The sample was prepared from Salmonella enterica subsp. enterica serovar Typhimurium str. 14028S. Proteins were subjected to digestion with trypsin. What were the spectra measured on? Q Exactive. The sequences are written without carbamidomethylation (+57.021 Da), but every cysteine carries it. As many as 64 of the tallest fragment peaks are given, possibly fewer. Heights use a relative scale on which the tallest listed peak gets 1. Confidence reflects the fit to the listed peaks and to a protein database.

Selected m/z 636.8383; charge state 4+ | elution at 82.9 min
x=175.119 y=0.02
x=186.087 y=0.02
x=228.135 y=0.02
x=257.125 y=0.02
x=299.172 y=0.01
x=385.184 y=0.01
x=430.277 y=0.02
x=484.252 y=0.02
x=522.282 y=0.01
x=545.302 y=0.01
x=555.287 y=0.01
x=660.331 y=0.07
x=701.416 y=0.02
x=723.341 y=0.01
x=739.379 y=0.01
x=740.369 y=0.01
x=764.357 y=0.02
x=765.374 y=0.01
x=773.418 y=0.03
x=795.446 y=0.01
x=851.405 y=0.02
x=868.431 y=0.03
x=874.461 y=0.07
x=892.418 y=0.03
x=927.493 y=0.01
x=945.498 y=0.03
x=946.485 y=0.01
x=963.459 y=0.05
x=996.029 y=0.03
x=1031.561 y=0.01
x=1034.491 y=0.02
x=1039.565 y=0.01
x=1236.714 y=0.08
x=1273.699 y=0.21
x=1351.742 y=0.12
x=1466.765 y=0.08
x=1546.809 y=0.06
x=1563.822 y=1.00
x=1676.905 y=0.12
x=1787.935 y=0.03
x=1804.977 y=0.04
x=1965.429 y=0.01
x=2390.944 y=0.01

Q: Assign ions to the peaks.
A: y1 +R (175.119), y6 (795.446), y10 (1236.714), y11 +D (1351.742), y12 +D (1466.765), y13 +P (1563.822), y14 +L (1676.905), y15 +Q (1804.977), b2 +LN (228.135), b3 +A (299.172), b5 +GQ (484.252), b6 +A (555.287), b8 +GQ (740.369), b9 +Q (868.431), y13-NH3 (1546.809), y13-H2O 2+ (773.418), y15-NH3 (1787.935), b8-NH3 (723.341), b9-NH3 (851.405), int. NA (186.087), int. QQ (257.125), int. QAGQ (385.184)

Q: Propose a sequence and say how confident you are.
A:
  LNAGQAGQQLPDDATLRHQILER - near certain, 99%
Likely interfering peptide: TRYVDEQAATLDDALAR, charge 3, m/z 636.66; its peaks: y4 (430.277), y5 (545.302), y6 (660.331), b6 (764.357), y8 (874.461), b7 (892.418), y9 (945.498), b8 (963.459), b9 (1034.491)